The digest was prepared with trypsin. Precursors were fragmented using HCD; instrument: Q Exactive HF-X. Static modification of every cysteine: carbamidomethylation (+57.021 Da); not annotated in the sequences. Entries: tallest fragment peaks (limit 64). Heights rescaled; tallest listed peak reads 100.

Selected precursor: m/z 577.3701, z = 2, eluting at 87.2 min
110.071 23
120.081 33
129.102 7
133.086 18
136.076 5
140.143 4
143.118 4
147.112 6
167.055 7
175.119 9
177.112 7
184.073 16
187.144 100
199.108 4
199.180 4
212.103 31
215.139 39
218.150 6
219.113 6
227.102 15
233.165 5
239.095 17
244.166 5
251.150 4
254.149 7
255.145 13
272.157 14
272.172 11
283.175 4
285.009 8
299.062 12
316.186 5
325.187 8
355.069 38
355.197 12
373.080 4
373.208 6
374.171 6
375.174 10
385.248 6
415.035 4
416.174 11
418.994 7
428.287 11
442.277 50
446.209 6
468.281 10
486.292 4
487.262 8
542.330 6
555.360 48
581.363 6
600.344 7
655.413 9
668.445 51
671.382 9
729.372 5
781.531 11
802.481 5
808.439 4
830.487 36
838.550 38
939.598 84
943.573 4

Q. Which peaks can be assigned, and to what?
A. 175.12: y1, 272.17: y2, 442.28: y4, 555.36: y5, 668.45: y6, 781.53: y7, 838.55: y8, 939.60: y9, 215.14: b2, 316.19: b3, 373.21: b4, 486.29: b5, 255.15: y2-NH3, 355.20: b4-H2O, 468.28: b5-H2O, 581.36: b6-H2O, 187.14: a2

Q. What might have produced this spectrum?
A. TLTGLLIGLPR (near certain)

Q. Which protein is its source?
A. Uncharacterized protein (A0A0F7SUC5), residues 781 to 791.

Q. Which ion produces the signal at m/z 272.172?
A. At m/z 272.172: y2, corresponding to the last 2 residues (PR), charge 1+.

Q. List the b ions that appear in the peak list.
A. b2, b3, b4 and b5.